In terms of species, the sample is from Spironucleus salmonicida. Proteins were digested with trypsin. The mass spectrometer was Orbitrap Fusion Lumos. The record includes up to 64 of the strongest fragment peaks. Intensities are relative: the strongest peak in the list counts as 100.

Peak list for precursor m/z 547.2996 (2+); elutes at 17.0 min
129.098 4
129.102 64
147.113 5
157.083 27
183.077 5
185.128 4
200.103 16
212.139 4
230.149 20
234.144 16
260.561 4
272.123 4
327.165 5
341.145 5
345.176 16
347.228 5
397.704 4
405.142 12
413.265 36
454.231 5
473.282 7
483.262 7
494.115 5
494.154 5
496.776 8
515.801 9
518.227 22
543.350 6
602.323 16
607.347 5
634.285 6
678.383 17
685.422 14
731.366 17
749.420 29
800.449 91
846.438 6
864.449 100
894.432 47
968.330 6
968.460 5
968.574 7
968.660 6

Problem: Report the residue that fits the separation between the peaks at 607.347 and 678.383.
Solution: gap=71.036; residue=alanine (A); residue mass=71.037

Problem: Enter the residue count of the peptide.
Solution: The peptide is 10 residues long.

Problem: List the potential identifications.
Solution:
1. TKDAAM[Oxidation]ILSK, probability 99%

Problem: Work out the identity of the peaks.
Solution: 864.45 = y(8) | 800.45 = y(8)-CH4SO | 129.10 = y(1)-H2O | 749.42 = y(7) | 230.15 = b(2) | 678.38 = y(6) | 234.14 = y(2) | 345.18 = b(3) | 685.42 = y(7)-CH4SO | 405.14 = internal DAAM[Oxidation] | 496.78 = y(9)++ | 846.44 = y(8)-H2O | 543.35 = y(5)-CH4SO | 634.29 = b(6) | 147.11 = y(1) | 607.35 = y(5) | 347.23 = y(3) | 327.17 = b(3)-H2O | 212.14 = b(2)-H2O
Apparently also in the isolation window: AQYEEIANR/2 at m/z 547.27, with 200.10 = b(2) | 473.28 = y(4) | 602.32 = y(5) | 731.37 = y(6) | 894.43 = y(7)